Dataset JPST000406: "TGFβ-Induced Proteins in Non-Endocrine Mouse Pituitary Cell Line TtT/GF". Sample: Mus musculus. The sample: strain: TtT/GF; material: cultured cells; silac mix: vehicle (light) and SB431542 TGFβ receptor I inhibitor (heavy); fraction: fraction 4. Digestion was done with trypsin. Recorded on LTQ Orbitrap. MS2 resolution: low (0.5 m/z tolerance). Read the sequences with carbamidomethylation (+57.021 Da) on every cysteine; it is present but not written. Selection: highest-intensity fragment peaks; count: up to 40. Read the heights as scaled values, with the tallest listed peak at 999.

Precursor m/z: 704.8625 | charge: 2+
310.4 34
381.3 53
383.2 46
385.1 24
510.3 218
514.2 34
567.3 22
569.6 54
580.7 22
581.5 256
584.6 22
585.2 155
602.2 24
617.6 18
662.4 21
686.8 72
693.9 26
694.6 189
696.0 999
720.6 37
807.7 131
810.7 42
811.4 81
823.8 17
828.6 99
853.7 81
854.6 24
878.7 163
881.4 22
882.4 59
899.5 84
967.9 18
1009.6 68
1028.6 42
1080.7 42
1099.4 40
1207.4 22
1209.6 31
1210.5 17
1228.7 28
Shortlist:
1) QAEAMALLAEAER[+6.0201] (99%)
Chemical formula: C52[13C]6H99N17O21S
Theoretical neutral mass: 1407.7123 Da
Mass error: -1.3 ppm
Cleavages seen: 11 of 12
Protein: Alpha-soluble NSF attachment protein (Napa, Q9DB05)
Location: 7-19
Taxon: Mus musculus
Stretches of unproven order: Q1-A2
Annotation: {"310.4": "y2+", "381.3": "y3+", "383.2": "b4-NH3+", "510.3": "y4+", "514.2": "b5-NH3+", "581.5": "y5+", "585.2": "b6-NH3+", "602.2": "b6+", "694.6": "y6+", "696.0": "precursor-H2O++", "807.7": "y7+", "811.4": "b8-NH3+", "828.6": "b8+", "878.7": "y8+", "881.4": "b9-H2O+", "882.4": "b9-NH3+", "899.5": "b9+", "1009.6": "y9+", "1028.6": "b10+", "1080.7": "y10+", "1209.6": "y11+", "1228.7": "b12+"}